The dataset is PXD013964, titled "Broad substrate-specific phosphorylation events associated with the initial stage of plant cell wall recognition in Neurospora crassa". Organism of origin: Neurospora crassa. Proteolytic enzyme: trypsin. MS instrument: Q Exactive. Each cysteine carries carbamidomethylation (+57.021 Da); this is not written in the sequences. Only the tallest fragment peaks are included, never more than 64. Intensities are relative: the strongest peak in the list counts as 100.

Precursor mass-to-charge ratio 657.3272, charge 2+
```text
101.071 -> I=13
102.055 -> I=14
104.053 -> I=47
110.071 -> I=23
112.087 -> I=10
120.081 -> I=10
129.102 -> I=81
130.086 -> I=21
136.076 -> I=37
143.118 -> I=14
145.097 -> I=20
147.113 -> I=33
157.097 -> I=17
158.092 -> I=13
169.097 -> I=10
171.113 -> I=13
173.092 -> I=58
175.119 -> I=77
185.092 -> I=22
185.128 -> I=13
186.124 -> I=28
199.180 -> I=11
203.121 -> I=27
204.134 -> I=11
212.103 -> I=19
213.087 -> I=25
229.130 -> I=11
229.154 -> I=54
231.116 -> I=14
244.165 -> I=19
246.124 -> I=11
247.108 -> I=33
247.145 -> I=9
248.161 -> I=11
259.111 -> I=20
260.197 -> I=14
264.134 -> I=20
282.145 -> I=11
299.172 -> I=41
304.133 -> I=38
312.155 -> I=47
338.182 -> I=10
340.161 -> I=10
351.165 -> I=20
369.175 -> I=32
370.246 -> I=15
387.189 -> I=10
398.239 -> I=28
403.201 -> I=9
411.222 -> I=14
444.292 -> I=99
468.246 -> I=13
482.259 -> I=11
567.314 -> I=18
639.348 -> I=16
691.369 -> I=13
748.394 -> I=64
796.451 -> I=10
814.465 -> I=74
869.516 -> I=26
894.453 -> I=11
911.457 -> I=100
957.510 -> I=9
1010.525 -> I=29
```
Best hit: TAMVYGGSGTITR (confidence 99%)
Formula: C55H92N16O19S
Calculated mass: 1312.6445 Da
Precursor mass error: -3.6 ppm
Intensity explained: 31%
Bond coverage: 6 of 12
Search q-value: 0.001
Taxon: Neurospora crassa
Observed mass: 1312.640 Da
Cleavage: one end was not made by the enzyme
Residues the ladder does not order: T1-A2, G7-T12
Peak identities:
104.05 M immonium
112.09 R-NH3 immonium
136.08 Y immonium
145.10 a2
158.09 y1-NH3
173.09 b2
175.12 y1
304.13 b3
403.20 b4
691.37 y7
748.39 y8
911.46 y9
1010.53 y10